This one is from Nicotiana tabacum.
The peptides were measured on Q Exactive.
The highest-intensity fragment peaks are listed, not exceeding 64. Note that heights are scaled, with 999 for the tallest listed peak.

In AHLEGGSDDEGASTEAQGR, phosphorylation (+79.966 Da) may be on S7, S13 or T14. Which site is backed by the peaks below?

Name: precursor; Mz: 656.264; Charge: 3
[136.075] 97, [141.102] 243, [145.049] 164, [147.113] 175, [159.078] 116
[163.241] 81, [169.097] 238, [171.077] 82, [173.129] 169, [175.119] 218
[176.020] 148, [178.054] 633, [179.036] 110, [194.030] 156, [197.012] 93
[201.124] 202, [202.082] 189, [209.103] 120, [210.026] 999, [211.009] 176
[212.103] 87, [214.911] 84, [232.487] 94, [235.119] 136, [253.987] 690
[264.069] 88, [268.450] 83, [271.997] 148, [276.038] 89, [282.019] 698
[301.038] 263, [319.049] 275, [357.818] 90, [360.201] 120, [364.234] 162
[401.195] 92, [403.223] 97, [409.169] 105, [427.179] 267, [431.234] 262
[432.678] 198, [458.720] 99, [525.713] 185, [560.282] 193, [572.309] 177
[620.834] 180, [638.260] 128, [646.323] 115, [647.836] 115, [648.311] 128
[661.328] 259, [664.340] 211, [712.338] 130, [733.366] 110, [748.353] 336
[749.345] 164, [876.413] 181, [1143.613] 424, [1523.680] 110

A modification at S7 accounts for y7 at 748.353 and y9 at 876.413, whereas one at S13 does not. Placement on S7 fits y6 at 661.328, y7 at 748.353 and y9 at 876.413; placement on T14 does not. AHLEGGS[+79.9663]DDEGASTEAQGR, with S7 as the site.

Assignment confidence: very strong
Ions assigned: y1 (175.119) | y3 (360.201) | y4 (431.234) | y5 (560.282) | y6 (661.328) | y7 (748.353) | y9 (876.413) | b2 (209.103) | y8-H2O^2 (401.195) | b9-H3PO4^2 (432.678) | b11-H3PO4^2 (525.713) | y7+i (749.345)